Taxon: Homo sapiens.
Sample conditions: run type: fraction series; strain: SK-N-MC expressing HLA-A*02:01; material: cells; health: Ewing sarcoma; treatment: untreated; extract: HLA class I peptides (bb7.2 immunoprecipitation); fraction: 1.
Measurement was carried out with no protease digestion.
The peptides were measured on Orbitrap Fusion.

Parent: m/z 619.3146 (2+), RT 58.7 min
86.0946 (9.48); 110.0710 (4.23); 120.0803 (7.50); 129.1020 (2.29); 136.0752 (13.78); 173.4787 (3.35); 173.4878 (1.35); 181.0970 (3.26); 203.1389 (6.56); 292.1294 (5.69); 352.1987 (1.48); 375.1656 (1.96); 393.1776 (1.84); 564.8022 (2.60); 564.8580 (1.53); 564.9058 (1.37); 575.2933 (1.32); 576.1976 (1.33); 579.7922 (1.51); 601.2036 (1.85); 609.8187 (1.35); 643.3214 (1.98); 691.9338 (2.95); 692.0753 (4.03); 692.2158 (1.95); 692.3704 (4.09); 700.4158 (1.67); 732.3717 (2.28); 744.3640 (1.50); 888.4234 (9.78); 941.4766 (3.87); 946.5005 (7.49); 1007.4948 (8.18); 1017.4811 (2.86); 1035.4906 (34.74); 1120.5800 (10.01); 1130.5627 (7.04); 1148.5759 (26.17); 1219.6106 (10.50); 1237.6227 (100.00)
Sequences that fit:
- YQTIHSTGFLA (prob. 99%)
Molecular formula: C57H84N14O17
Theoretical neutral mass: 1236.6139 Da
Share of listed intensity explained: 83%
Bonds covered: 7 of 10
Residues the ladder does not order: Y1-Q2, S6-G8
Fragment matches: {"y2 +LA": 203.1389, "y7": 732.3717, "y9 +TI": 946.5005, "b2 +YQ": 292.1294, "b3 +T": 393.1776, "b5 +IH": 643.3214, "b8 +STG": 888.4234, "b9 +F": 1035.4906, "b10 +L": 1148.5759, "b3-H2O": 375.1656, "b9-H2O": 1017.4811, "b10-H2O": 1130.5627, "a9": 1007.4948, "a10": 1120.5800, "parent": 1237.6227, "int. TIH": 352.1987, "immonium L/I": 86.0946, "immonium H": 110.0710, "immonium F": 120.0803, "immonium Y": 136.0752}